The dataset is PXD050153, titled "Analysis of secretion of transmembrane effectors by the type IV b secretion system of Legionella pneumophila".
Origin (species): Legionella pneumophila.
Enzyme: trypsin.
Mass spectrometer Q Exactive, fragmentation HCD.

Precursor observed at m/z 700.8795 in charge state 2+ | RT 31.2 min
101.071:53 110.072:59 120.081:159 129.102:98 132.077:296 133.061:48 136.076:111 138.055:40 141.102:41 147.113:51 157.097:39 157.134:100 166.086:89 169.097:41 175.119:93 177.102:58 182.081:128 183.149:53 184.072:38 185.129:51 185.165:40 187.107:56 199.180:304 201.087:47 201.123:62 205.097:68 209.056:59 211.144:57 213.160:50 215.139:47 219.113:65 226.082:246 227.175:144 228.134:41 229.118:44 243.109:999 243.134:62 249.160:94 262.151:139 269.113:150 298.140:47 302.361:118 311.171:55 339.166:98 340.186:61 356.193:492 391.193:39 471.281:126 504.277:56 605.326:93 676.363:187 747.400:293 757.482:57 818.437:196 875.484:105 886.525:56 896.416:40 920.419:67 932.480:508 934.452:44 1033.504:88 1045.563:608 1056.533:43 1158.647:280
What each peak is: 101.071: immonium Q, 175.119: y1, 199.180: int IL-CO, 215.139: int TL, 226.082: b2-NH3, 227.175: int IL, 228.134: int LN, 243.109: b2, 243.134: int LE, 262.151: y2, 339.166: b3-NH3, 356.193: b3, 391.193: y3, 504.277: y4, 605.326: y5, 676.363: y6, 747.400: y7, 818.437: y8, 932.480: y9, 1045.563: y10, 1158.647: y11
Ranked matches: {"NQILNAAATLESR": "secure"}
PTMs: none
Elemental formula: C58H101N19O21
Theoretical neutral mass: 1399.7419 Da
Backbone bonds with an ion: 11 of 12